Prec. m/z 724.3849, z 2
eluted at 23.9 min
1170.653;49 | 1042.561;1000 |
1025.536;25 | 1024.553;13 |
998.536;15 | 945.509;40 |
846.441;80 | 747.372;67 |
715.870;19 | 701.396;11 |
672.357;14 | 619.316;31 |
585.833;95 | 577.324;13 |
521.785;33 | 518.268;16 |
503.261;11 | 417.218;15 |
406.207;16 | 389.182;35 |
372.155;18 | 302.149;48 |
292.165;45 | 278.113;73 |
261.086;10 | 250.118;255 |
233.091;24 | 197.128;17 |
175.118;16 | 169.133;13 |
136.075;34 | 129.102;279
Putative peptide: NYKPVVQTTGNAR (99%)
Modified residues: none | Error: -1.8 ppm | Bonds covered: 9 of 12 | Source protein: Neutral cholesterol ester hydrolase 1 (NCEH1, Q6PIU2) | Position in protein: 299-311 | Species: Homo sapiens | Order not fixed by the main ion series: N1-Y2, G10-A12
Ions assigned:
  175.118 y1
  417.218 y4
  518.268 y5
  619.316 y6
  747.372 y7
  846.441 y8
  945.509 y9
  1042.561 y10
  521.785 y10(2+)
  1170.653 y11
  585.833 y11(2+)
  278.113 b2
  406.207 b3
  503.261 b4
  701.396 b6
  1024.553 y10-H2O
  1025.536 y10-NH3
  577.324 y11-NH3(2+)
  261.086 b2-NH3
  389.182 b3-NH3
  250.118 a2
  715.870 parent-NH3(2+)
  169.133 internal PV-CO
  197.128 internal PV
  292.165 internal YK
  136.075 imm. Y

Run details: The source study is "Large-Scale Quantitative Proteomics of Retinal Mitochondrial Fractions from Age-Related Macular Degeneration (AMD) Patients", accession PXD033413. The sample was obtained from Homo sapiens. The sample: material: retinal pigment epithelium, organelle-enriched fraction; clinical group: early AMD (Minnesota Grading System stage 2). The digest was prepared with trypsin. Acquired on Orbitrap Fusion Lumos.